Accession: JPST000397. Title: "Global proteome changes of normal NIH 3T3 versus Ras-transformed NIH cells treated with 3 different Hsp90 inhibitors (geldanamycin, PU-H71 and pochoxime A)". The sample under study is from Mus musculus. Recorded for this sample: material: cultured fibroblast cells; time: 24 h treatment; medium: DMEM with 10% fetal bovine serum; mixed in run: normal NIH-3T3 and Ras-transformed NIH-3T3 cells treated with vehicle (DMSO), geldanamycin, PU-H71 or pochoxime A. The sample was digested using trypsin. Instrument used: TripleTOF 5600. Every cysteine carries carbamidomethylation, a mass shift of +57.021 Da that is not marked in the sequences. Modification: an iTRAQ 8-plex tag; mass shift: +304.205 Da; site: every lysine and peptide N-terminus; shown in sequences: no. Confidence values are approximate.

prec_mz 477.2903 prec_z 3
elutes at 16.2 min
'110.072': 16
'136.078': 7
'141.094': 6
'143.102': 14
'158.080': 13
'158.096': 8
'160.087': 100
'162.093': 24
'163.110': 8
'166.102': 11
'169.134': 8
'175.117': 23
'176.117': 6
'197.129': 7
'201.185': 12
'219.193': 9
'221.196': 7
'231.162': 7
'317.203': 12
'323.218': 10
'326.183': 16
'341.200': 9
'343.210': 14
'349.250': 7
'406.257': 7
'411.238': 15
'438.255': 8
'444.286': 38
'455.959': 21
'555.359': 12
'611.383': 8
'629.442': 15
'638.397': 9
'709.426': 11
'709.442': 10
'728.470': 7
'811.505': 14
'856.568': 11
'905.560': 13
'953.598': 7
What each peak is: 175.117 -> y1 +R, 343.210 -> y3 +PA, 555.359 -> y5 +VI, 231.162 -> b1^2 +R, 728.470 -> b4 +PVA, 438.255 -> b5^2 +M[Oxidation], 326.183 -> y3-17, 638.397 -> y6-64, 905.560 -> y9-64, 811.505 -> b5-64, 629.442 -> a3, 455.959 -> precursor-64^3
Call: RPVAM[Oxidation]VIPAR (99%)
Modified residues: oxidation on M5
Calculated mass: 1428.8542 Da
Intensity explained: 28%
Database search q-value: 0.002
Organism: Mus musculus
Precursor neutral mass: 1428.849 Da
Residues whose order the peaks leave open: P2-A4, V6-I7, P8-A9